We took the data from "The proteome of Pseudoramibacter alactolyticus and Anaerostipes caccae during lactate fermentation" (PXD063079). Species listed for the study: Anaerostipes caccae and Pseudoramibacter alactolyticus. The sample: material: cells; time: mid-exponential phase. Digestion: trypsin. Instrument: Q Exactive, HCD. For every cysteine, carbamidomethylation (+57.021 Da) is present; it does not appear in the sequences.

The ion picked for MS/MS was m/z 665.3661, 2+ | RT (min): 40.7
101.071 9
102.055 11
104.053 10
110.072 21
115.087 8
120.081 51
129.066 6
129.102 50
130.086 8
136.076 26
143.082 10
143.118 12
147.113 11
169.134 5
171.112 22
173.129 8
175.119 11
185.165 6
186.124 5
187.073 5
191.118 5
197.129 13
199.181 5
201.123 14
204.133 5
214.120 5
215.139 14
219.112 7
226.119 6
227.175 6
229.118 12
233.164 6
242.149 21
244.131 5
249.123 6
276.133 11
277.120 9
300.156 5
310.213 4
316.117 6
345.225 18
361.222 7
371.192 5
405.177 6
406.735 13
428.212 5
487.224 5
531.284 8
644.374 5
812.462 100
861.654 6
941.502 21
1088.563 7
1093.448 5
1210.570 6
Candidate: LGAFEPALADGIR
Est. probability: 99%
Modifications: none | Formula: C60H96N16O18 | Theoretical neutral mass: 1328.7089 Da | Precursor error: +6.6 ppm | Intensity explained: 55% | Protein: Oxidoreductase, FAD/FMN-binding protein (ANACAC_01129, B0MC38) | Organism: Anaerostipes caccae
Fragment ions: internal GA-CO 101.071, E immonium 102.055, F immonium 120.081, internal GA 129.066, a2 143.118, b2 171.112, y1 175.119, internal AD 187.073, internal AF-CO 191.118, internal AF 219.112, b3 242.149, internal FE-CO 249.123, internal GAF 276.133, internal FE 277.120, internal LAD 300.156, y3 345.225, internal ALAD 371.192, internal GAFE 405.177, y8++ 406.735, y5 531.284, y6 644.374, y8 812.462, y9 941.502, y10 1088.563